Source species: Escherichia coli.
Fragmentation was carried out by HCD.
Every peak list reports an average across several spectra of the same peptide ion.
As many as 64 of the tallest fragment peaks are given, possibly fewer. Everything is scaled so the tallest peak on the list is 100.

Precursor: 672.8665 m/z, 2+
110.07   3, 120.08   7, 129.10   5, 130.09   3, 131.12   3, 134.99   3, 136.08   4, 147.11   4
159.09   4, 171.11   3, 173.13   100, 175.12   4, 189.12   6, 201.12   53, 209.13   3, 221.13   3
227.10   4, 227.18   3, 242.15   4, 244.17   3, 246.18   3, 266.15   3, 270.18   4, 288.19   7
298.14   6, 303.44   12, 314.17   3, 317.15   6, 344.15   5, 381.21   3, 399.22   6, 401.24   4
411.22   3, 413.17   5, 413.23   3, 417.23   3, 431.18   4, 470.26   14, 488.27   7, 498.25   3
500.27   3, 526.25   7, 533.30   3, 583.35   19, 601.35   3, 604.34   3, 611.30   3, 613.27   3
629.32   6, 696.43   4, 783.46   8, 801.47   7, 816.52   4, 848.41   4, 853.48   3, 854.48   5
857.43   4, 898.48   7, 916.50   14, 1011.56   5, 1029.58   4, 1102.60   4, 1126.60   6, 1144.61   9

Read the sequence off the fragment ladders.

The 2+ precursor ion, m/z 672.8665, has neutral mass 1343.718 Da.

The y ladder begins at 19.018 (water plus a proton) and is read from the C-terminus:
y ion 189.12: +170.10 = a gap, perhaps A + V, or G + L/I
y ion 288.19: +99.07 = V
y ion 417.23: +129.04 = E
y ion 488.27: +71.04 = A
y ion 601.35: +113.08 = L/I
y ion 801.47: +200.12 = a gap, perhaps L/I + S, or T + V
y ion 916.50: +115.03 = D
y ion 1029.58: +113.08 = L/I
y ion 1144.61: +115.03 = D
MH+ exceeds the last y ion by 200.12, corresponding to a gap, perhaps L/I + S, or T + V

These steps get as far as {200.12}DLD{200.12}LAEV{170.10}, leaving the gaps open. L = Leu or Ile.

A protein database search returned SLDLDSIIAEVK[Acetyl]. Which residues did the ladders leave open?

- SL: calculated 200.116, observed 200.12
- SI: calculated 200.116, observed 200.12
- K[Acetyl]: calculated 170.106, observed 170.10
Calculated mass 1343.718 Da; observed 1343.718 Da.

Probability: 0.99
Fragment ions: 171.11 (y1-H2O), 173.13 (a2), 189.12 (y1), 201.12 (b2), 227.18 (internal II), 270.18 (y2-H2O), 288.19 (y2), 298.14 (b3-H2O), 314.17 (internal IAE), 344.15 (internal DLD), 399.22 (y3-H2O), 401.24 (y7++), 411.22 (b4-H2O), 413.23 (internal IAEV), 417.23 (y3), 431.18 (internal DLDS), 470.26 (y4-H2O), 488.27 (y4), 526.25 (b5-H2O), 583.35 (y5-H2O), 601.35 (y5), 613.27 (b6-H2O), 696.43 (y6-H2O), 783.46 (y7-H2O), 801.47 (y7), 898.48 (y8-H2O), 916.50 (y8), 1011.56 (y9-H2O), 1029.58 (y9), 1126.60 (y10-H2O), 1144.61 (y10)